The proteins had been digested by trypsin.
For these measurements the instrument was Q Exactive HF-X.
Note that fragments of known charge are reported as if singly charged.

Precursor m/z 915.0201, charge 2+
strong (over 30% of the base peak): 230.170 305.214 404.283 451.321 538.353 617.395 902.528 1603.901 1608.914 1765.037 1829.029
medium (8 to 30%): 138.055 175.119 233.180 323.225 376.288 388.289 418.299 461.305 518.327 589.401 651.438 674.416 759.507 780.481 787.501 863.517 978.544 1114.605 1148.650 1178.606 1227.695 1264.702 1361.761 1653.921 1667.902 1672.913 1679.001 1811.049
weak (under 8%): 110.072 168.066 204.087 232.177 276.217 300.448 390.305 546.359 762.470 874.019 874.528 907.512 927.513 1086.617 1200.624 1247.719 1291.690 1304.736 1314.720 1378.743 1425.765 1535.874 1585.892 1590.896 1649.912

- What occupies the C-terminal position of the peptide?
  K = lysine.

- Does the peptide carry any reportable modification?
  Yes, modified as follows: a TMTpro tag on the N-terminus, oxidation on M8 and a TMTpro tag on K12.

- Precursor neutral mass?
  1828.026 Da, from (m/z − 1.00728) × 2.

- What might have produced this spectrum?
  [TMTpro]-VGGVGIDM[Oxidation]EISK[TMTpro]
Match probability: 0.99

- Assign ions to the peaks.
  305.214 (cleaved tag) | 376.288 (a1) | 404.283 (b1) | 451.321 (y1) | 461.305 (b2) | 518.327 (b3) | 538.353 (y2) | 589.401 (a4) | 617.395 (b4) | 651.438 (y3) | 674.416 (b5) | 759.507 (a6) | 762.470 (y4-H2O) | 780.481 (y4) | 787.501 (b6) | 863.517 (y5-CH4SO) | 874.528 (a7) | 902.528 (b7) | 927.513 (y5) | 978.544 (y6-CH4SO) | 1114.605 (b9-CH4SO) | 1148.650 (y8-CH4SO) | 1178.606 (b9) | 1227.695 (b10-CH4SO) | 1247.719 (y9-CH4SO) | 1291.690 (b10) | 1304.736 (y10-CH4SO) | 1314.720 (b11-CH4SO) | 1361.761 (y11-CH4SO) | 1425.765 (y11) | 1829.029 (precursor)

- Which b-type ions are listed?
  b1, b2, b3, b4, b5, b6, b7, b9 and b10.